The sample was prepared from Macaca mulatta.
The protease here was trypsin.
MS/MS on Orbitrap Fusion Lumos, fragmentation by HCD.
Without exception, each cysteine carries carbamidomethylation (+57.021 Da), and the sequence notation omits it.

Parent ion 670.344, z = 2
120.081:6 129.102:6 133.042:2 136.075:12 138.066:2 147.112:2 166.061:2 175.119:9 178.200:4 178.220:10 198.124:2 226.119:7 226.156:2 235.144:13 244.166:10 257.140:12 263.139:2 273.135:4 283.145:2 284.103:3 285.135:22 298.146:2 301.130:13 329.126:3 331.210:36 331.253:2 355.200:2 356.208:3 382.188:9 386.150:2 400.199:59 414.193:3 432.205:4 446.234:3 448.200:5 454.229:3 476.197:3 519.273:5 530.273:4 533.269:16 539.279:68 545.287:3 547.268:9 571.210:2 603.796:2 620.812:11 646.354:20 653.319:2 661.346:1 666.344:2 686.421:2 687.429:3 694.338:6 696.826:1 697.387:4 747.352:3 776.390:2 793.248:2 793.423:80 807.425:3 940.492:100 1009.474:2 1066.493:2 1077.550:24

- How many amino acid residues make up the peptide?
  11 residues.

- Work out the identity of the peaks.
  y1 175.119 | y3 331.210 | y4 446.234 | y5 533.269 | y6 646.354 | y7 793.423 | y8 940.492 | y9 1077.550 | y9++ 539.279 | y10++ 620.812 | b2 263.139 | b3 400.199 | b4 547.268 | b5 694.338 | b6 807.425 | b8 1009.474 | b9 1066.493 | y7-NH3 776.390 | y9-H2O++ 530.273 | b3-H2O 382.188 | a2 235.144 | a4 519.273 | a5 666.344 | p-H2O++ 661.346 | internal HF-CO 257.140 | internal YH-CO 273.135 | internal HF 285.135 | internal YH 301.130 | internal HFF 432.205 | internal YHF 448.200 | internal HFFI 545.287 | F immonium 120.081 | Y immonium 136.075

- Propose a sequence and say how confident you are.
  {"VYHFFISDGVR": "99%"}

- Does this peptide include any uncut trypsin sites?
  No missed cleavages.

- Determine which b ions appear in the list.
  b2, b3, b4, b5, b6, b8 and b9.

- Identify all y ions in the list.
  y1, y3, y4, y5, y6, y7, y8, y9 and y10.